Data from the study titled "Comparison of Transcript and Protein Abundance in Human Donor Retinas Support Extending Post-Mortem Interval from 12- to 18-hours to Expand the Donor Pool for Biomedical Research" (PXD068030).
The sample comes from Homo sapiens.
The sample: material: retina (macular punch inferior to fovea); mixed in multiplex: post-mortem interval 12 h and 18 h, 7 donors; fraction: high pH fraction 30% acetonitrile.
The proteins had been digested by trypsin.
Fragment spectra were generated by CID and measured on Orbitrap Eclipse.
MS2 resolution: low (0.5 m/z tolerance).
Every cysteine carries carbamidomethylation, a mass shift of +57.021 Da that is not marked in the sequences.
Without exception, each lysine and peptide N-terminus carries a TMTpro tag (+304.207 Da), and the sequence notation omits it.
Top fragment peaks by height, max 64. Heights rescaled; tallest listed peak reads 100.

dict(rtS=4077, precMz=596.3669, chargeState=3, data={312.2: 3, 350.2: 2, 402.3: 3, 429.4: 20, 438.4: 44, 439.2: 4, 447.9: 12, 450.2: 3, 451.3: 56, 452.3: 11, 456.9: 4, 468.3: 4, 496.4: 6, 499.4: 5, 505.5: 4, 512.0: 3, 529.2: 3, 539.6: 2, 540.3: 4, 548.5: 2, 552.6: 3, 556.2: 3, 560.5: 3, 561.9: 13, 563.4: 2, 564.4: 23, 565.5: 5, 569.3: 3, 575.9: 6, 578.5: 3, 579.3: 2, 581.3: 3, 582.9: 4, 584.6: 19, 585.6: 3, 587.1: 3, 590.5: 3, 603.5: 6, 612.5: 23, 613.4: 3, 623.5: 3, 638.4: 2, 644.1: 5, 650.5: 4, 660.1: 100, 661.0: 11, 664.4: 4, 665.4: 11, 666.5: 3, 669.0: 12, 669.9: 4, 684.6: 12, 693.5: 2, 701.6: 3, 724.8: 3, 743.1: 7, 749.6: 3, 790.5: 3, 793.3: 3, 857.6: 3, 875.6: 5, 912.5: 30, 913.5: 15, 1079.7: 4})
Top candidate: YIETTPLTIK
Confidence: 0.99
Monoisotopic mass: 1786.0737 Da | Error: +2.9 ppm | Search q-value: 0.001 | Residues whose order the peaks leave open: E3-T5, P6-L7
Marked peaks: {"429.4": "y5-H2O++", "438.4": "y5++", "447.9": "b5-H2O++", "451.3": "y1", "452.3": "y1 iso1", "468.3": "b1", "561.9": "b7++", "563.4": "b2-H2O", "564.4": "y2", "565.5": "y2 iso1", "581.3": "b2", "612.5": "b8++", "660.1": "b9-H2O++", "665.4": "y3", "666.5": "y3 iso1", "669.0": "b9++", "875.6": "y5", "912.5": "b5", "913.5": "b5 iso1"}